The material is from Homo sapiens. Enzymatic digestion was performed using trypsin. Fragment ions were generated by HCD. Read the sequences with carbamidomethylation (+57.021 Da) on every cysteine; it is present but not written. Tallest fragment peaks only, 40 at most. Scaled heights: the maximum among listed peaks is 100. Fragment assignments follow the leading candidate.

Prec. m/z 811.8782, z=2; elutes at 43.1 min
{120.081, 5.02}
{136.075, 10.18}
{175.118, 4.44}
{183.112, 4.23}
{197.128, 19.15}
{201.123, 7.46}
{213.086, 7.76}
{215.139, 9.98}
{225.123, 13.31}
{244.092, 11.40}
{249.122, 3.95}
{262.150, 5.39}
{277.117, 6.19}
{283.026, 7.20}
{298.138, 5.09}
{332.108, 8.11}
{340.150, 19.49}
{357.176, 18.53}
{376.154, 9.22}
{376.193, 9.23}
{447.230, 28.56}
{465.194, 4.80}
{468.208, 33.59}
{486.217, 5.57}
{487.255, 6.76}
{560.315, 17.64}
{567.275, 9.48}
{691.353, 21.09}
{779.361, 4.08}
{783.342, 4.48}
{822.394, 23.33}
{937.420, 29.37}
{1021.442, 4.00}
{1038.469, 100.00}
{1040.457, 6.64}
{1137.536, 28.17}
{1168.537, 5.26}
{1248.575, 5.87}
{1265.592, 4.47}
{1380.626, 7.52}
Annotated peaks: 175.118 -> y1 | 262.150 -> y2 | 376.193 -> y3 | 447.230 -> y4 | 560.315 -> y5 | 691.353 -> y6 | 822.394 -> y7 | 937.420 -> y8 | 1038.469 -> y9 | 1137.536 -> y10 | 1265.592 -> y11 | 1380.626 -> y12 | 486.217 -> b4 | 1021.442 -> y9-NH3 | 1248.575 -> y11-NH3 | 225.123 -> b2-H2O | 340.150 -> b3-H2O | 468.208 -> b4-H2O | 567.275 -> b5-H2O | 783.342 -> b7-H2O | 215.139 -> a2 | 183.112 -> internal VT-H2O | 201.123 -> internal VT | 244.092 -> internal DQ | 357.176 -> internal LDQ
Peptide call: (ac)-SLDQVTDMMIANSR, probability 99%
Elemental formula: C65H111N19O25S2; Calculated monoisotopic mass: 1621.7440 Da; Matched intensity: 80%; Bonds covered: 12 of 13; Protein's organism: Homo sapiens; Observed mass: 1621.742 Da; Residues the ladder does not order: S1-L2